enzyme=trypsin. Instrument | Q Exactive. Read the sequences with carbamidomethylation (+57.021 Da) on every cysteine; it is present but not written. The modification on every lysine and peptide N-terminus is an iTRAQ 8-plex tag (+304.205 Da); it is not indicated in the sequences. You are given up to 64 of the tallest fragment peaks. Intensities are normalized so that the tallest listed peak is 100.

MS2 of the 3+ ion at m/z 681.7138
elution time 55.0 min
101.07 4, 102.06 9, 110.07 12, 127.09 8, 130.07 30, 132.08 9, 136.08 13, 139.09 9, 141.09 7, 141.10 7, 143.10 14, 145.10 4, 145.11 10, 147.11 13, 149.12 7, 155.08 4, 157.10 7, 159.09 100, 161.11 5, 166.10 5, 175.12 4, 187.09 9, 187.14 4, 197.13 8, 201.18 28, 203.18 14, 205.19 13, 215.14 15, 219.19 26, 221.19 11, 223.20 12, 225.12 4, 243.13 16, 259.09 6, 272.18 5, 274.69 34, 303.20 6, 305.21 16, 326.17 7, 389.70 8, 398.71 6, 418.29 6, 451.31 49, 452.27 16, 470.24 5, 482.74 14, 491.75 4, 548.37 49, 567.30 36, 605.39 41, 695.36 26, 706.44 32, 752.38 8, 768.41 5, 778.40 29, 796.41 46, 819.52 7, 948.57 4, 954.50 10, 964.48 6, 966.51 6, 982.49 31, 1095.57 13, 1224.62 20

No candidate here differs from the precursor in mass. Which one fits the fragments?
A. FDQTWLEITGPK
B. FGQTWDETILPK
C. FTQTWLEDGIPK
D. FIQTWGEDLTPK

Answer: A

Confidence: 99%
Interpreted peaks:
imm Q: 101.07
imm E: 102.06
int. GP-CO: 127.09
int. GP: 155.08
imm W: 159.09
int. IT-CO: 187.14
int. IT-H2O: 197.13
int. IT: 215.14
int. LE-H2O: 225.12
int. LE: 243.13
y2++: 274.69
y3++: 303.20
whole tag: 305.21
y1: 451.31
y2: 548.37
b2: 567.30
y3: 605.39
b3: 695.36
y4: 706.44
a4: 768.41
b4-H2O: 778.40
b4: 796.41
y5: 819.52
y6: 948.57
a5: 954.50
b5-H2O: 964.48
b5: 982.49
b6: 1095.57
b7: 1224.62